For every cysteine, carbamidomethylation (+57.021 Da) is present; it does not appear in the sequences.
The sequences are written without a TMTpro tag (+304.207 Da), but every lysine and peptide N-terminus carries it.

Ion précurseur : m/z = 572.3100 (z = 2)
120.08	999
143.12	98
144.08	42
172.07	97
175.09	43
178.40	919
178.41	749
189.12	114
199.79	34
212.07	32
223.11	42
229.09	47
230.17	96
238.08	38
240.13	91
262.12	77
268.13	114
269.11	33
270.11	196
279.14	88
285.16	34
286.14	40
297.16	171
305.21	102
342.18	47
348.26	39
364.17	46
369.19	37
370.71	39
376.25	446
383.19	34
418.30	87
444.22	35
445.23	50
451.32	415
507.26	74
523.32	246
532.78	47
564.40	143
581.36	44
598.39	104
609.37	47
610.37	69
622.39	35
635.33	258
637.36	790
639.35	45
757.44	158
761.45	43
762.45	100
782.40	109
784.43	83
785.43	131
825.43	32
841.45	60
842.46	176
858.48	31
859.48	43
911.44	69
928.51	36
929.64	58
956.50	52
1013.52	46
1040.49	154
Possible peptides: {"AFNFGNGL": "98%"}
Mass error: +0.8 ppm | Protein match: Fatty acid CoA ligase Acsl3 (ACSL3, O95573) | Location: 144-151 | Protein's organism: Homo sapiens | Observed mass: 1142.605 Da | Specificity: one end was not made by the enzyme | Order not shown by the fragments: G7-L8
Assignments:
120.08	999 Imm-F
143.12	98 unassigned
144.08	42 unassigned
172.07	97 unassigned
175.09	43 unassigned
178.40	919 unassigned
178.41	749 unassigned
189.12	114 y2
199.79	34 unassigned
212.07	32 unassigned
223.11	42 unassigned
229.09	47 internal GNG
230.17	96 unassigned
238.08	38 unassigned
240.13	91 unassigned
262.12	77 unassigned
268.13	114 unassigned
269.11	33 unassigned
270.11	196 unassigned
279.14	88 unassigned
285.16	34 y3-H2O
286.14	40 y3-NH3
297.16	171 unassigned
305.21	102 intact tag
342.18	47 y4-H2O
348.26	39 a1
364.17	46 unassigned
369.19	37 unassigned
370.71	39 unassigned
376.25	446 b1
383.19	34 unassigned
418.30	87 unassigned
444.22	35 unassigned
445.23	50 unassigned
451.32	415 unassigned
507.26	74 unassigned
523.32	246 b2
532.78	47 unassigned
564.40	143 unassigned
581.36	44 unassigned
598.39	104 unassigned
609.37	47 a3
610.37	69 unassigned
622.39	35 unassigned
635.33	258 unassigned
637.36	790 b3
639.35	45 unassigned
757.44	158 unassigned
761.45	43 unassigned
762.45	100 unassigned
782.40	109 unassigned
784.43	83 b4
785.43	131 unassigned
825.43	32 unassigned
841.45	60 b5
842.46	176 unassigned
858.48	31 unassigned
859.48	43 unassigned
911.44	69 unassigned
928.51	36 unassigned
929.64	58 unassigned
956.50	52 unassigned
1013.52	46 unassigned
1040.49	154 unassigned

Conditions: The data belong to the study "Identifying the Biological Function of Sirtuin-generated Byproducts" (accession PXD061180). The analysed material came from Homo sapiens. Recorded for this sample: strain: HCT116; material: cell lysate; extract: soluble fraction after 48-58 °C heat gradient; multiplexed treatments: water control, O-acetyl-ADP-ribose, ADP-ribose, nicotinamide, NAD, AMP (1 mM each). The proteins underwent trypsin digestion. Setup: Orbitrap Fusion Lumos, HCD.